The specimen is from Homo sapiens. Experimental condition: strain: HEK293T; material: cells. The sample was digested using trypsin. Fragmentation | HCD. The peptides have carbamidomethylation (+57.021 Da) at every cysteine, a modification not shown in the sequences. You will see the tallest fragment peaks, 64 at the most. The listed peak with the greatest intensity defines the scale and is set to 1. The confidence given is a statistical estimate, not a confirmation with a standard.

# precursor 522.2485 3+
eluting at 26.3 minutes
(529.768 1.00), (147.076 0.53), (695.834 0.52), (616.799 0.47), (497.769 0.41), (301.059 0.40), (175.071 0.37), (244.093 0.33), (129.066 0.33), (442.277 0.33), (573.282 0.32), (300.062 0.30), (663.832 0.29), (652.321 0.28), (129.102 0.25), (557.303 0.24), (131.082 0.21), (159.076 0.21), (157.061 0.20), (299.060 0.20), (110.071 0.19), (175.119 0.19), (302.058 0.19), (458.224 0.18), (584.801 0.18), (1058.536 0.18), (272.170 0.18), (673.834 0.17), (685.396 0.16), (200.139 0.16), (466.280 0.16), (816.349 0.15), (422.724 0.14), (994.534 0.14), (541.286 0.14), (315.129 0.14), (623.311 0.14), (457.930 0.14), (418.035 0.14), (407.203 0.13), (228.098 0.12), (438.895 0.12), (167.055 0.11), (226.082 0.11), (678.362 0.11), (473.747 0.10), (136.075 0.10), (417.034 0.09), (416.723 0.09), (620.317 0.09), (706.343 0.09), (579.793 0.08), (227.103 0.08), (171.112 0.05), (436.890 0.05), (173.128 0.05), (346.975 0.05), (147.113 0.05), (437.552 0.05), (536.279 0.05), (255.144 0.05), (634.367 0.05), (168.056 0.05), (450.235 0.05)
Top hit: SSSASSPEM(ox)KDGLPR, 99%
Mods: oxidation on M9; Elemental formula: C62H105N19O26S; Calculated monoisotopic mass: 1563.7199 Da; Error: +2.4 ppm; Matched intensity: 61%; Cleavages seen: 11 of 14; Protein's organism: Homo sapiens; Neutral mass: 1563.724 Da; Order taken from the database: P7-E8, G12-L13
Peak annotations:
175.119,y1
272.170,y2
442.277,y4
557.303,y5
685.396,y6
416.723,y7++
1058.536,y9
529.768,y9++
573.282,y10++
616.799,y11++
652.321,y12++
695.834,y13++
175.071,b2
255.144,y2-NH3
994.534,y9-CH4SO
497.769,y9-CH4SO++
541.286,y10-CH4SO++
584.801,y11-CH4SO++
620.317,y12-CH4SO++
663.832,y13-CH4SO++
157.061,b2-H2O
244.093,b3-H2O
315.129,b4-H2O
147.076,a2
131.082,internal SA-CO
159.076,internal SA
171.112,internal GL
227.103,internal PE